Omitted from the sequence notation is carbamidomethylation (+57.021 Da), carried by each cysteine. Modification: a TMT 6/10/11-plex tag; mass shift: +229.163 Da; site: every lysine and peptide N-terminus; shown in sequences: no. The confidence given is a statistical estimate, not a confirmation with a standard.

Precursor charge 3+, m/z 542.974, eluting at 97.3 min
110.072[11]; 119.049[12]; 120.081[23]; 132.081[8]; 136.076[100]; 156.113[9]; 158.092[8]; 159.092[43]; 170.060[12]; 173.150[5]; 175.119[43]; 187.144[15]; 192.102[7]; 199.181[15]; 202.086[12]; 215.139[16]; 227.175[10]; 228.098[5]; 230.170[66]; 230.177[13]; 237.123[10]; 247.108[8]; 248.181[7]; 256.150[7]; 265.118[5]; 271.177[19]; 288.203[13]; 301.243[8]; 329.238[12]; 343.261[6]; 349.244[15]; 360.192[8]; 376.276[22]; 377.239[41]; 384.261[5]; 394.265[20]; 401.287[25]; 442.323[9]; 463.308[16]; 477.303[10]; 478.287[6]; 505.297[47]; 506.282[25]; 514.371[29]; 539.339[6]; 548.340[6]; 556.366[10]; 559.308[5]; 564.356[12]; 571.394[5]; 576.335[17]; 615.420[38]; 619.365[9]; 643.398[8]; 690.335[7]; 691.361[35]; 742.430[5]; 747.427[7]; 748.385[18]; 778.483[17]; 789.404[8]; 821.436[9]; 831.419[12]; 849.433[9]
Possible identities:
* FQADGTYTLIIR | confident
Formula: C72[13C]4H120N17[15N]O21
Calculated mass: 1625.8980 Da
Protein: 26S proteasome non-ATPase regulatory subunit 3 (PSMD3, O43242)
Location: 386-397
Species: Homo sapiens
Ions assigned: 120.081 imm. F, 136.076 imm. Y, 158.092 y1-NH3, 175.119 y1, 187.144 int(TL-CO), 199.181 int(LI-CO), 215.139 int(TL), 227.175 int(LI), 230.170 tag ion, 237.123 int(TY-CO), 247.108 int(TY-H2O), 265.118 int(TY), 271.177 y2-NH3, 288.203 y2, 349.244 a1, 377.239 b1, 384.261 y3-NH3, 401.287 y3, 477.303 a2, 505.297 b2, 514.371 y4, 548.340 a3, 559.308 b3-NH3, 576.335 b3, 615.420 y5, 691.361 b4, 748.385 b5, 778.483 y6, 821.436 a6, 831.419 b6-H2O, 849.433 b6

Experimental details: Material from Homo sapiens was analysed. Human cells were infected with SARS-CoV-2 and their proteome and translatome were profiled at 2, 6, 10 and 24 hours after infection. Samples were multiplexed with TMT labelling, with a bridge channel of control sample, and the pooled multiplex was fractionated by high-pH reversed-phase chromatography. The sample: run type: fraction series; material: cells; fraction: 5. Digestion enzyme: trypsin. Fragment spectra were generated by HCD and measured on Q Exactive HF.